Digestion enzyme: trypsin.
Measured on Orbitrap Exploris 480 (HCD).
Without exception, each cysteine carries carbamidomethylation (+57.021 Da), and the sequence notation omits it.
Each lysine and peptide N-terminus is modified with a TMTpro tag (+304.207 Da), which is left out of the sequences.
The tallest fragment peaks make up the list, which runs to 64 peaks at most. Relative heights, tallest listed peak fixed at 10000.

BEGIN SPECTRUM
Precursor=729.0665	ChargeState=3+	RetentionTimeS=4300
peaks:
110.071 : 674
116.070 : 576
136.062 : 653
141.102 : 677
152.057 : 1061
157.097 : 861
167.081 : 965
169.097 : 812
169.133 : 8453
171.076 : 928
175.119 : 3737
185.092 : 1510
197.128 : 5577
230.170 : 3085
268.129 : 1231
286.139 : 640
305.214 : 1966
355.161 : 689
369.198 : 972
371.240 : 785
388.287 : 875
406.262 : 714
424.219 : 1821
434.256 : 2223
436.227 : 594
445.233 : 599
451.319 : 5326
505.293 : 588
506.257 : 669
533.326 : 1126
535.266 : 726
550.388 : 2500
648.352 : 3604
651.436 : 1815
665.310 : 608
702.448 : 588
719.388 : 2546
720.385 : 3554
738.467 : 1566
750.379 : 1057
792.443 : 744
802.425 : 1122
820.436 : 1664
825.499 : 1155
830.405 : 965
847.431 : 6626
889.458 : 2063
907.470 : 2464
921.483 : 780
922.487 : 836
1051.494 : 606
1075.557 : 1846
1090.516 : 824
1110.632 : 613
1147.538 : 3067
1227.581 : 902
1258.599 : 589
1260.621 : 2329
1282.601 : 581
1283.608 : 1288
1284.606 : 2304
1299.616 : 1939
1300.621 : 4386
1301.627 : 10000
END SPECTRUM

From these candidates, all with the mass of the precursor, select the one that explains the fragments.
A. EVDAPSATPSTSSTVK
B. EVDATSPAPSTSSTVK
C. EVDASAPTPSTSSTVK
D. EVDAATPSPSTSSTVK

B. Matched b and y ions by option: 11 for A, 13 for B, 11 for C and 11 for D.

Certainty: 99%
Peak annotations:
451.319	y1
648.352	b3
719.388	b4
550.388	y2
907.470	b6
434.256	b1
889.458	b6-H2O
305.214	cleaved tag
1075.557	b8
651.436	y3
820.436	b5
738.467	y4
825.499	y5
533.326	b2
802.425	b5-H2O
792.443	a5
406.262	a1
286.139	int VDA
1110.632	y8